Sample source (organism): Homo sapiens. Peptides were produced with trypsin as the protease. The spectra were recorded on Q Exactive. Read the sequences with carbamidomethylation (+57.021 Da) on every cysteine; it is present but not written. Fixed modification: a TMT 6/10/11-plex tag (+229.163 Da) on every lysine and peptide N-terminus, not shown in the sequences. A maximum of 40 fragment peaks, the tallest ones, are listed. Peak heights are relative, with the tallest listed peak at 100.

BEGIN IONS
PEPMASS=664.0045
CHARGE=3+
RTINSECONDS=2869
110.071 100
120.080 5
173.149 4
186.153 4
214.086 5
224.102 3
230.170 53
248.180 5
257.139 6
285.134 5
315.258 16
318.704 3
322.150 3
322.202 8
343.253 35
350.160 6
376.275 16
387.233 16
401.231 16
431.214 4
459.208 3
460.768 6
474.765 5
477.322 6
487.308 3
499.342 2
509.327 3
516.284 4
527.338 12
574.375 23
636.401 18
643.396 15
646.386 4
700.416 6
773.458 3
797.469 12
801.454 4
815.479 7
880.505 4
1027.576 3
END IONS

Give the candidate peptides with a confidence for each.
IPSHHFM[+15.9949]PGS[+79.9663]PTK [confident, 99%]

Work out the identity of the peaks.
376.28 y1
477.32 y2
574.38 y3
343.25 b1
527.34 b3
801.45 b5
401.23 b5(2+)
474.77 b6(2+)
643.40 y4-H3PO4
322.20 y4-H3PO4(2+)
700.42 y5-H3PO4
797.47 y6-H3PO4
509.33 b3-H2O
646.39 b4-H2O
315.26 a1
499.34 a3
773.46 a5
257.14 internal-HF-CO
285.13 internal-HF
322.15 internal-PSH
459.21 internal-PSHH
110.07 immonium H
120.08 immonium F
230.17 intact tag

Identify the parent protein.
E3 ubiquitin-protein ligase MSL2 (MSL2, Q9HCI7), residues 438 to 450.